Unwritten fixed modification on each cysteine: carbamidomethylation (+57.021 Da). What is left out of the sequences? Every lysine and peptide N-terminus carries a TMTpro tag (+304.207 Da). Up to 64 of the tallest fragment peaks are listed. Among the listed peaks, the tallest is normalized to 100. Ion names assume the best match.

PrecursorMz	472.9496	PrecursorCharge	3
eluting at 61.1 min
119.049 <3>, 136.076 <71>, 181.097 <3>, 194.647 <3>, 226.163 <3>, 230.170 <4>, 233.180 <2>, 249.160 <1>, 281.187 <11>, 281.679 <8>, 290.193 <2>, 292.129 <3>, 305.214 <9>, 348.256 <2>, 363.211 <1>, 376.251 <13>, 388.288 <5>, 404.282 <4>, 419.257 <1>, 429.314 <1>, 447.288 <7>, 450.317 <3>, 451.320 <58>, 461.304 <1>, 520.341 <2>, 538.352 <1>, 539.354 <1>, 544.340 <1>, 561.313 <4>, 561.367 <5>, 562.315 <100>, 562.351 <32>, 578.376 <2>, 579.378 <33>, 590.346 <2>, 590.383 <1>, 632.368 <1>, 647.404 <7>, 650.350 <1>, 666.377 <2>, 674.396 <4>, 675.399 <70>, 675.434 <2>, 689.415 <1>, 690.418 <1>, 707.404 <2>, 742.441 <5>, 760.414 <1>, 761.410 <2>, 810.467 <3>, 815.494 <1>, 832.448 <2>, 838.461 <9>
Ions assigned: 136.08 (imm. Y), 226.16 (y_1^2+), 281.68 (y_2-NH3^2+), 290.19 (y_2^2+), 292.13 (internal YQ), 305.21 (whole tag), 348.26 (a_1), 363.21 (y_3-NH3^2+), 376.25 (b_1), 451.32 (y_1), 561.37 (y_2-H2O), 562.32 (b_3), 562.35 (y_2-NH3), 579.38 (y_2), 647.40 (a_4), 675.40 (b_4), 742.44 (y_3), 810.47 (a_5), 838.46 (b_5)
Peptide candidates:
1. ADALYQK	85%
Modified residues: only the fixed ones; Formula: C52[13C]14H107N11[15N]4O18; Calculated monoisotopic mass: 1415.8270 Da; Precursor error: +0.0 ppm; Intensity explained: 84%; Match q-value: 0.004; Protein match: Nitric oxide-associated protein 1 (NOA1, Q8NC60); Position in protein: 574-580; Taxon: Homo sapiens; Precursor neutral mass: 1415.827 Da; Order not fixed by the main ion series: D2-A3

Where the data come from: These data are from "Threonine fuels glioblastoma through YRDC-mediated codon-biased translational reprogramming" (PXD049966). The specimen is from Homo sapiens. Recorded for this sample: strain: GSC456; material: glioblastoma stem cells; health: glioblastoma; fraction: 04. Protein cleavage by trypsin. The instrument was Orbitrap Fusion Lumos, and the fragmentation method was HCD.